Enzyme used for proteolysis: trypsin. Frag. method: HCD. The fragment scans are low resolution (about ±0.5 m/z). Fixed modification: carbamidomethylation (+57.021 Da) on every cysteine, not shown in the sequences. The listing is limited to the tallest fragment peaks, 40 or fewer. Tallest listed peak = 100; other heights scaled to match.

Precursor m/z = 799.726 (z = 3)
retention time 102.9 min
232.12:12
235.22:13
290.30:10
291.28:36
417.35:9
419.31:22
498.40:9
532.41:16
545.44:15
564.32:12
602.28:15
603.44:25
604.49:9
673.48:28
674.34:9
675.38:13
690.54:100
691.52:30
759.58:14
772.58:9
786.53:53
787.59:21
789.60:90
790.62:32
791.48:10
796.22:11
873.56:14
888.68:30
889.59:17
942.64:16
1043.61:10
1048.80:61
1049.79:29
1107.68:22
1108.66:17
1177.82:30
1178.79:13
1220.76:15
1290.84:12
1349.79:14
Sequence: KQSEEAISSM[+15.9949]LECVVSALQSGK
Confidence: almost certain, 99%
Modifications: oxidation on M10 | Calculated monoisotopic mass: 2396.1563 Da | Residues whose order the peaks leave open: K1-A6, S9-M10, S20-K22
Peak assignments: 291.28 (y3) | 419.31 (y4) | 532.41 (y5) | 603.44 (y6) | 690.54 (y7) | 789.60 (y8) | 888.68 (y9) | 1048.80 (y10) | 1177.82 (y11) | 1290.84 (y12) | 673.48 (b6) | 786.53 (b7) | 873.56 (b8) | 1107.68 (b10) | 1220.76 (b11) | 1349.79 (b12) | 675.38 (b12²⁺) | 772.58 (y8-NH3) | 942.64 (b9-H2O) | 796.22 (b14-H2O²⁺) | 602.28 (b5 or b11-H2O²⁺) | 604.49 (y6 iso1) | 674.34 (b6 iso1) | 691.52 (y7 iso1) | 787.59 (b7 iso1) | 790.62 (y8 iso1) | 889.59 (y9 iso1) | 1049.79 (y10 iso1) | 1108.66 (b10 iso1) | 1178.79 (y11 iso1)